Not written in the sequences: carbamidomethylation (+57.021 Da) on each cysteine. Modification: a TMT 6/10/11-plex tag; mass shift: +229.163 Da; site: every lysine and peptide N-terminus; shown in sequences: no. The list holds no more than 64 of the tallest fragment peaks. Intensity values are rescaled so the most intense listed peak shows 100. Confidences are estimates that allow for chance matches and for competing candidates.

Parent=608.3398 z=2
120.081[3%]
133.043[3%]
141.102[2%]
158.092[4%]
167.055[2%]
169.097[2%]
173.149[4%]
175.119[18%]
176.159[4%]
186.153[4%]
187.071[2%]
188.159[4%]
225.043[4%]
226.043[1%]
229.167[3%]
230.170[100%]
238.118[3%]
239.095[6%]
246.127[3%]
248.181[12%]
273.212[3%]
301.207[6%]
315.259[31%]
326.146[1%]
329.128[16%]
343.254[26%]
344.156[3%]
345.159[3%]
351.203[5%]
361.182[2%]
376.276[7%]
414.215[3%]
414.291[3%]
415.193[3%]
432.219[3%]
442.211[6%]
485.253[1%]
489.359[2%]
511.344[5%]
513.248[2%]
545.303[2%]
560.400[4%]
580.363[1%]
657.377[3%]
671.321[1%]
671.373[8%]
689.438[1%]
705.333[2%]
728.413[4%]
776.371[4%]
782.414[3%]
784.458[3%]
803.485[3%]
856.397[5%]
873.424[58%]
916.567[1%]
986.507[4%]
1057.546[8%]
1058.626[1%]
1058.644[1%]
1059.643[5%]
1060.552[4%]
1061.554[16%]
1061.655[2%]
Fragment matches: 175.119 y1 +R; 361.182 y3 +GE; 432.219 y4 +A; 545.303 y5 +I; 705.333 y6 +C; 776.371 y7 +A; 873.424 y8 +P; 343.254 b1 +I; 511.344 b3 +PA; 671.373 b4 +C; 784.458 b5 +I; 158.092 y1-17; 344.156 y3-17; 415.193 y4-17; 856.397 y8-17; 315.259 a1; 329.128 int(PAC); 345.159 int(ACI); 442.211 int(PACI); 513.248 int(PACIA); 133.043 Imm-C(cam); 230.170 whole tag
Possible sequences:
1) IPACIAGER: 99%
Mods: only the fixed ones | Elemental formula: C49[13C]4H91N14[15N]O15S | Measured neutral mass: 1214.665 Da
Apparently also in the isolation window: ALNEALK, 2+, precursor 608.89. Ions: 376.276 y1; 414.291 b2; 489.359 y2; 560.400 y3; 657.377 b4; 689.438 y4; 728.413 b5; 803.485 y5; 916.567 y6

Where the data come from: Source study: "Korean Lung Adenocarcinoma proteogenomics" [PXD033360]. The origin of the sample is Homo sapiens. Proteolysis was carried out with trypsin. Run on Q Exactive, fragmented with HCD.